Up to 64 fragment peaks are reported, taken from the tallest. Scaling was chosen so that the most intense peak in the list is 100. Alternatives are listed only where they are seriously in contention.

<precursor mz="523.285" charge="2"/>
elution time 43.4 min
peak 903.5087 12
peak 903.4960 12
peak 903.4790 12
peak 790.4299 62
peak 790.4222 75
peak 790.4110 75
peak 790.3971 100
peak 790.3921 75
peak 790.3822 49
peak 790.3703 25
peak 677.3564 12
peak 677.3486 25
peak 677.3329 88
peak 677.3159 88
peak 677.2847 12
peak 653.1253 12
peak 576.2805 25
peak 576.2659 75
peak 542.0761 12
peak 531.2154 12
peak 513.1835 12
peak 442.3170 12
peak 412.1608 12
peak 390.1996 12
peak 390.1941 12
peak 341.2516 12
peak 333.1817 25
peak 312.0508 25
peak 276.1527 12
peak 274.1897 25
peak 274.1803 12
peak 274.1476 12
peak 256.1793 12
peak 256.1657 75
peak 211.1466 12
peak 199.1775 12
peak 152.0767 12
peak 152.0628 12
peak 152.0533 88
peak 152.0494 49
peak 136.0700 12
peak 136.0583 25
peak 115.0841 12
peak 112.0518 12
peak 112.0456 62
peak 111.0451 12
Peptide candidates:
* AAILTGEGGEK (very high, 99%)
Modified residues: none
Chemical formula: C44H76N12O17
Share of listed intensity explained: 26%
Bonds covered: 7 of 10
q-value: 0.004
Observed mass: 1044.555 Da
Cleavage: one end was not made by the enzyme
Order not fixed by the main ion series: G6-E7, E10-K11
Peak annotations:
  677.3159 y7
  256.1657 b3
  576.2659 y6
  790.3921 y8
  333.1817 y3
  276.1527 y2
  390.1996 y4
  903.4790 y9

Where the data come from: Sample origin: Chlamydomonas reinhardtii. Proteolytic enzyme: trypsin. The instrument in this experiment was TripleTOF 5600.